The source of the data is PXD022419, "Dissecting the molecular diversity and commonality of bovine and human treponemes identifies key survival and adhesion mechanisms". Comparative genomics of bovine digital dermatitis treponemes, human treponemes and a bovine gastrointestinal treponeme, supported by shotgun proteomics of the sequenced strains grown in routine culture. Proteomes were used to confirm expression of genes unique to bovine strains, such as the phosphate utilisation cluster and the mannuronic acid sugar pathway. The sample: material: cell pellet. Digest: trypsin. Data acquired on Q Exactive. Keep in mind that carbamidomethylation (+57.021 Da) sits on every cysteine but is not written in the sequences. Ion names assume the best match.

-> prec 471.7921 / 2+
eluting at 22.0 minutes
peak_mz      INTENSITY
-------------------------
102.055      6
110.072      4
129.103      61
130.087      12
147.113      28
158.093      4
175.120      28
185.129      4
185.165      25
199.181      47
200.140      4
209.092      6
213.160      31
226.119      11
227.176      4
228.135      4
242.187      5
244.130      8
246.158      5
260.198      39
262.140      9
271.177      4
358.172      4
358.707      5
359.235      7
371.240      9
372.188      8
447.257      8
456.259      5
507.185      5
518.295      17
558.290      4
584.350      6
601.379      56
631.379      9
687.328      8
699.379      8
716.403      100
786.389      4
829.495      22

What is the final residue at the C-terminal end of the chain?
Arginine, written R.

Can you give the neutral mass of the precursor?
From (m/z − 1.00728) × 2 we get 941.570 Da.

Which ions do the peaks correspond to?
175.120 (y1 +R); 246.158 (y2 +A); 359.235 (y3 +I); 601.379 (y5 +KN); 716.403 (y6 +D); 358.707 (y6^2); 829.495 (y7 +I); 227.176 (b2 +LI); 584.350 (b5 +DKN); 158.093 (y1-17); 456.259 (y4-17); 699.379 (y6-17); 199.181 (a2); 185.129 (internal IA); 200.140 (internal NI-28); 228.135 (internal NI); 244.130 (internal DK); 358.172 (internal DKN)

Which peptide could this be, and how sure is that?
LIDKNIAR (probable)

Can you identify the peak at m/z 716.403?
m/z 716.403 is assigned as y6, that is, the last 6 residues (DKNIAR), charge 1+.